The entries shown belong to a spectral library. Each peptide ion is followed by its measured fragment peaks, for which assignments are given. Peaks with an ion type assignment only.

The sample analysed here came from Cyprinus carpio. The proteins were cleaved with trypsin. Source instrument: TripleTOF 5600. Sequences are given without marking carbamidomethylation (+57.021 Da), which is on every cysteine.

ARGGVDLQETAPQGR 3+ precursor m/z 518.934
220.6181	8	y4-NH3++
229.1296	24	y4++
232.1415	12	y2
335.1927	12	b7++
360.1981	21	y3
440.2224	20	y4-NH3
441.2498	12	b5
457.2563	57	y4
528.2868	17	y5
556.2840	100	b6
629.3375	70	y6
669.3666	45	b7
740.3671	25	y7-H2O
758.3789	45	y7
769.4334	12	a8
797.4208	37	b8
869.4142	8	y8-NH3
926.4814	12	b9
1098.5717	8	b11
Assignment confidence: secure, 99%